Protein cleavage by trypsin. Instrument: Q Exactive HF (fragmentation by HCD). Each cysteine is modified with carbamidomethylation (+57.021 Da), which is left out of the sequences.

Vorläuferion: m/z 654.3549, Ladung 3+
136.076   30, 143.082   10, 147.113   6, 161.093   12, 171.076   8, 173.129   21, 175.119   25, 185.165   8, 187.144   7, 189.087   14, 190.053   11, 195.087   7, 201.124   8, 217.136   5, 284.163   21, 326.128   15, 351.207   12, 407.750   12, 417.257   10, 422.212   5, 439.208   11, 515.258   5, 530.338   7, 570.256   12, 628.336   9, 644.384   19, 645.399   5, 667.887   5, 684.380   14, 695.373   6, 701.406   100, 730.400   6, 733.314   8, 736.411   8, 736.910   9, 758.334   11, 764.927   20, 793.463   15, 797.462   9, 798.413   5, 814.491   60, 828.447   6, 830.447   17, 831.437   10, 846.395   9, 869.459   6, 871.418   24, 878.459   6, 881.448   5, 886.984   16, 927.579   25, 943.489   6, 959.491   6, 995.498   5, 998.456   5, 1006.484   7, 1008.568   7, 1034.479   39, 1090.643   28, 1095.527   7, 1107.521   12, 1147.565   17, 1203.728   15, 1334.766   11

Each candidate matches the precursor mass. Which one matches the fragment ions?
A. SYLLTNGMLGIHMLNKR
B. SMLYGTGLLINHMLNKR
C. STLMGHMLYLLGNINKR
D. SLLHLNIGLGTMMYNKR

Option C.

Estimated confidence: high, 99%
Matched peaks:
Imm-Y 136.076
a2 161.093
b2-H2O 171.076
y1 175.119
b2 189.087
GH internal 195.087
b3-H2O 284.163
MGH internal 326.128
y6^2+ 351.207
y7^2+ 407.750
y3 417.257
y4 530.338
y5 644.384
y11^2+ 667.887
y6-NH3 684.380
y6 701.406
y12^2+ 736.411
y12^2+ iso1 736.910
b7 758.334
y13^2+ 764.927
y7-NH3 797.462
y7 814.491
y14^2+ 830.447
b8 871.418
y15^2+ 886.984
y8 927.579
a9 1006.484
b9 1034.479
y9 1090.643
b10 1147.565
y10 1203.728
y11 1334.766